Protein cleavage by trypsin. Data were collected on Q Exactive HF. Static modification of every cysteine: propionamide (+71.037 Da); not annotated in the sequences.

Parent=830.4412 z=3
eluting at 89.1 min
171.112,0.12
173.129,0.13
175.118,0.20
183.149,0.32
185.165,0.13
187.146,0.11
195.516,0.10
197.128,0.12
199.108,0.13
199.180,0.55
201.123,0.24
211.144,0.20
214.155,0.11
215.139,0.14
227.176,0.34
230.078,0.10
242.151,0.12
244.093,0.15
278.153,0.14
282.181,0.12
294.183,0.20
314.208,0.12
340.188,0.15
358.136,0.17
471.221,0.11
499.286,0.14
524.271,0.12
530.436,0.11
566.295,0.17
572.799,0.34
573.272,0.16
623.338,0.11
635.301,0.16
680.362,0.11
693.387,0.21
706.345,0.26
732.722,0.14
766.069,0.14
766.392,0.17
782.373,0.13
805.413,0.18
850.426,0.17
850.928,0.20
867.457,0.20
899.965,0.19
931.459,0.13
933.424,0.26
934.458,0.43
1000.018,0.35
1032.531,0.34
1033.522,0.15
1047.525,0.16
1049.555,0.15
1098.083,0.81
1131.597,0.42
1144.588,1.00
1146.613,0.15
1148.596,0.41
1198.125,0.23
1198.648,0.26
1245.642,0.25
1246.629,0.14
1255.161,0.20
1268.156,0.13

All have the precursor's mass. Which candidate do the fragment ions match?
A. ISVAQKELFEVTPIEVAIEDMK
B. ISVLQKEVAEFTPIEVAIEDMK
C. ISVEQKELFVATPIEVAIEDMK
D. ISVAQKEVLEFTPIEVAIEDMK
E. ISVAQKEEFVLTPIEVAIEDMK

(E)

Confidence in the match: confident
Ions assigned: y10 at 1144.588; b20-NH3 2+ at 1098.083; y8 at 934.458; b10 at 1131.597; y10 2+ at 572.799; b9 at 1032.531; PI-CO internal at 183.149; y6 at 706.345; y11 at 1245.642; b2 at 201.123; y15 2+ at 867.457; PI internal at 211.144; y7 at 805.413; b10 2+ at 566.295; y5 at 635.301; y9 at 1047.525; PIE internal at 340.188; b5 at 499.286; y2 at 278.153; LT internal at 215.139; a2 at 173.129; TP internal at 199.108; y9 2+ at 524.271; VA internal at 171.112; LT-H2O internal at 197.128; b3-H2O at 282.181; VLT internal at 314.208; LT-CO internal at 187.146